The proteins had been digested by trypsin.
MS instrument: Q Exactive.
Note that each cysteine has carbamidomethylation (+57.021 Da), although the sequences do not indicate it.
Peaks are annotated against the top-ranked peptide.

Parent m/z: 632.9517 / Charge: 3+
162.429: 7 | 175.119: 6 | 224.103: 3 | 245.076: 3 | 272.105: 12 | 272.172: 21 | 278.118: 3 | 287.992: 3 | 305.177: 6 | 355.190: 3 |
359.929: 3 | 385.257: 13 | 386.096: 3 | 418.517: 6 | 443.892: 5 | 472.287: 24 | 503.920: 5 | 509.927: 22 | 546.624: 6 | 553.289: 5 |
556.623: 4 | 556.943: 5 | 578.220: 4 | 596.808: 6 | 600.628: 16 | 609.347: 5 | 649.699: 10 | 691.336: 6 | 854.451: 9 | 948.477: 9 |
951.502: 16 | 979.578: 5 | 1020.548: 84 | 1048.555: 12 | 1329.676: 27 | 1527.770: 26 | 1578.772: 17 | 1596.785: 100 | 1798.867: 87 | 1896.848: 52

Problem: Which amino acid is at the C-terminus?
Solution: Arginine, i.e. R.

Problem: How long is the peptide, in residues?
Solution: 18 residues in total.

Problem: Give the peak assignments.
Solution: [(175.12, "y1"), (385.26, "y3"), (472.29, "y4"), (609.35, "y5"), (305.18, "y5++"), (854.45, "y8"), (951.50, "y9"), (1048.56, "y10"), (553.29, "y11++"), (596.81, "y12++"), (1329.68, "y13"), (1527.77, "y15"), (509.93, "y15+++"), (1596.79, "y16-H3PO4"), (272.11, "b3-H3PO4"), (1896.85, "p")]

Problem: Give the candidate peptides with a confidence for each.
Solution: MAS(+79.97)PTHSGPPSASHSPLR
Certainty: very strong, 98%